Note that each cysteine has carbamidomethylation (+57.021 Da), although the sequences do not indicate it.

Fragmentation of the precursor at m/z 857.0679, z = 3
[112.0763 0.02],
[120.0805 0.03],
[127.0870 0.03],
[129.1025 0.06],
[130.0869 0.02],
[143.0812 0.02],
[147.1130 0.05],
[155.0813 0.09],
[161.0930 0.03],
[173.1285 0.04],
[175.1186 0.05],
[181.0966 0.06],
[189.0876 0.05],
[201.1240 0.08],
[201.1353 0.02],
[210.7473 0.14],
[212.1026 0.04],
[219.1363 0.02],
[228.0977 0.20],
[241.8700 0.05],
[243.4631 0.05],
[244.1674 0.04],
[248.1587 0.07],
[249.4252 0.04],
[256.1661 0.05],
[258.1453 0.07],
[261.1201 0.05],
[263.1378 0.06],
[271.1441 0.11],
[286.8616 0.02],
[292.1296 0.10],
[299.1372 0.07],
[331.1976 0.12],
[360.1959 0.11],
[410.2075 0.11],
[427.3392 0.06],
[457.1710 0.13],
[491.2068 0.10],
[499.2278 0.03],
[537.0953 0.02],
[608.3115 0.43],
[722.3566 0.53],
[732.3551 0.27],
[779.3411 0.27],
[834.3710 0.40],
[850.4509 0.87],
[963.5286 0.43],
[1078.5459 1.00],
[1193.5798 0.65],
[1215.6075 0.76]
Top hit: STGISLYYQM[Oxidation]TDDDLKNFTGQR (90%)
PTMs: oxidation on M10 | Calculated mass: 2568.1802 Da | Precursor mass error: +0.6 ppm | Backbone bonds with an ion: 9 of 21 | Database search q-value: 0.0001 | Protein's organism: Chlamydomonas reinhardtii
Ions assigned: 1078.55 -> y9 | 850.45 -> y7 | 1193.58 -> y10 | 722.36 -> y6 | 608.31 -> y5 | 963.53 -> y8 | 834.37 -> y14-NH3²⁺ | 228.10 -> b3-H2O | 360.20 -> y3 | 292.13 -> internal YQ | 201.12 -> internal IS | 258.15 -> internal GIS | 175.12 -> y1 | 189.09 -> b2 | 173.13 -> internal IS-CO | 161.09 -> a2 | 120.08 -> Imm-F

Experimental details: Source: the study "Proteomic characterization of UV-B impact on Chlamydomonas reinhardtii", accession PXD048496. The specimen is from Chlamydomonas reinhardtii. enzyme=trypsin. Instrument for these spectra: Q Exactive HF.